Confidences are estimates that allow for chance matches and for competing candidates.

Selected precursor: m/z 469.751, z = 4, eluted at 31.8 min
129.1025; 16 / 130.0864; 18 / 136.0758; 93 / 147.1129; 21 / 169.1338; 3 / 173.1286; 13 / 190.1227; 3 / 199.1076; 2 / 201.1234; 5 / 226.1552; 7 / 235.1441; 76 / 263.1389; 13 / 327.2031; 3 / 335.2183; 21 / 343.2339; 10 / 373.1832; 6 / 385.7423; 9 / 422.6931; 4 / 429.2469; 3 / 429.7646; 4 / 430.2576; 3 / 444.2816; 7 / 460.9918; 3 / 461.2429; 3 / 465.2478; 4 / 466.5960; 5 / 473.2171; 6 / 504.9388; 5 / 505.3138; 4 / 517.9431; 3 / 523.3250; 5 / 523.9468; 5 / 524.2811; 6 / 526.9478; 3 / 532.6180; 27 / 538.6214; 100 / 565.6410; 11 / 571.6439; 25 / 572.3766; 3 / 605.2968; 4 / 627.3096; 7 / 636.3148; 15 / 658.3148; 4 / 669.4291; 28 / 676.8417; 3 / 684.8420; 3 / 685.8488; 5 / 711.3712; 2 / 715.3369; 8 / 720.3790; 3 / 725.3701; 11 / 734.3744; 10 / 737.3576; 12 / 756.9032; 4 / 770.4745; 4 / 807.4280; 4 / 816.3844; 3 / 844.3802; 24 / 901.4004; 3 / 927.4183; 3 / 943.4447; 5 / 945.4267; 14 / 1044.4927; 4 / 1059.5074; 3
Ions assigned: 147.1129 [y1 +K], 343.2339 [y3 +PV], 444.2816 [y4 +T], 572.3766 [y5 +K], 669.4291 [y6 +P], 335.2183 [y6^2], 770.4745 [y7 +T], 385.7423 [y7^2], 466.5960 [y13^3], 756.9032 [y14^2 +D], 504.9388 [y14^3], 807.4280 [y15^2 +T], 538.6214 [y15^3], 571.6439 [y16^3 +V], 263.1389 [b2 +YV], 129.1025 [y1-H2O], 130.0864 [y1-NH3], 715.3369 [b6-NH3], 235.1441 [a2], 465.2478 [p-H2O^4], 173.1286 [VT-CO internal], 199.1076 [TP internal], 201.1234 [VT internal], 226.1552 [PK internal], 327.2031 [TPK internal], 373.1832 [TDR internal], 523.3250 [PKTPV internal], 136.0758 [immonium Y]
Hits:
1. YVTDRPSTGETPKTPVK 99%
Modified residues: none; Formula: C82H134N22O28; Calculated mass: 1874.9738 Da; Share of listed intensity explained: 69%

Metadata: Peptides were generated by digestion with trypsin. The experiment used Q Exactive HF as its mass spectrometer.